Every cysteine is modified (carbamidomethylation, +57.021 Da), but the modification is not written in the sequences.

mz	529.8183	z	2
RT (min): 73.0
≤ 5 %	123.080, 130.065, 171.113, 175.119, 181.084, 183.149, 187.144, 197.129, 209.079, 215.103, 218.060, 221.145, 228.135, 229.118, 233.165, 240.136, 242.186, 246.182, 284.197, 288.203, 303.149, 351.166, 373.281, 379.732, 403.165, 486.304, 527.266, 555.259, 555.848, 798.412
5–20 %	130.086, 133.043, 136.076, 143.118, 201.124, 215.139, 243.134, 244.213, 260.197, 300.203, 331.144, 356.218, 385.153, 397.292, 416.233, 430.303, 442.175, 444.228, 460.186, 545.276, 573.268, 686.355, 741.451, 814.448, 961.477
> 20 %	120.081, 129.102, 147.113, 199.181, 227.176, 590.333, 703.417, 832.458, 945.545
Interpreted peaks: y1-H2O = 129.102, y1-NH3 = 130.086, C(cam) immonium = 133.043, int. GI-CO = 143.118, y1 = 147.113, int. GI = 171.113, a2 = 199.181, int. LE-CO = 215.139, int. CG = 218.060, b2 = 227.176, y2-H2O = 242.186, int. LE = 243.134, y2 = 260.197, int. GIL = 284.197, int. LCG = 331.144, b3 = 356.218, y3 = 373.281, int. ELC-H2O = 385.153, int. ELC = 403.165, y4 = 430.303, int. LCGI = 444.228, int. ELCG = 460.186, y5 = 590.333, b6 = 686.355, y6 = 703.417, y7-H2O = 814.448, y7 = 832.458, y8 = 945.545
Interpretation: LLELCGILK (confidence 99%)
Chemical formula: C48H87N11O13S
Precursor error: +1.4 ppm
Explained intensity: 72%
Cleavages seen: 8 of 8
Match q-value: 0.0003
Protein: Sec7 domain protein (EHI_024590, C4M0K1)
Location: 26-34
Organism: Entamoeba histolytica

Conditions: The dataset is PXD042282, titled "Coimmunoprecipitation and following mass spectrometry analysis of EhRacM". Biological source: Entamoeba histolytica HM-1:IMSS. Conditions of this sample: strain: HM-1:IMSS; material: trophozoites; genotype: HA-EhRacM overexpression; treatment: DSP crosslinking; medium: BIS medium; extract: anti-HA co-immunoprecipitation eluate. Cleavage enzyme: trypsin. Instrument: Orbitrap Fusion Lumos.